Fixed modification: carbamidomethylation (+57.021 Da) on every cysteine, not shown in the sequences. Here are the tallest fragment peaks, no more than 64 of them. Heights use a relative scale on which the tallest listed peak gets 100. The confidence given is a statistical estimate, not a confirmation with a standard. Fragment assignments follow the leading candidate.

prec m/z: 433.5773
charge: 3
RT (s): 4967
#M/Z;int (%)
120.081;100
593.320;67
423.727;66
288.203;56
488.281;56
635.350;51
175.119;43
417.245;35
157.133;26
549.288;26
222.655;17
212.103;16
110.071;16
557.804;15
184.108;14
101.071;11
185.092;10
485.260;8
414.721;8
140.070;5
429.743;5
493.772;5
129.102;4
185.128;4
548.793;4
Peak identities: 175.119: y1+; 222.655: y3++; 429.743: y7++; 493.772: y8++; 557.804: y9++; 593.320: y10++; 185.128: b2+; 485.260: y8-NH3++; 548.793: y9-H2O++; 549.288: y9-NH3++; 157.133: a2+; 101.071: imm Q
Match: IAQQLADDIRR [confident, 99%]
Explained intensity: 35% | Bond coverage: 6 of 10 | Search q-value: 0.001 | From protein: Transcriptional regulator, GntR family (PP_4197, Q88FA1) | Position in protein: 60-70 | Neutral mass: 1297.710 Da

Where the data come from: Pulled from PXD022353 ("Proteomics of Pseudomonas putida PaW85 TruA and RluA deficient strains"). Taxon: Pseudomonas putida KT2440. Conditions of this sample: strain: PaW85 (KT2440 isogenic); material: whole cells; genotype: rluA deletion; medium: M9 glucose + casamino acids; time: mid-log phase. Cleavage enzyme: trypsin. Mass spectrometer used: LTQ Orbitrap XL.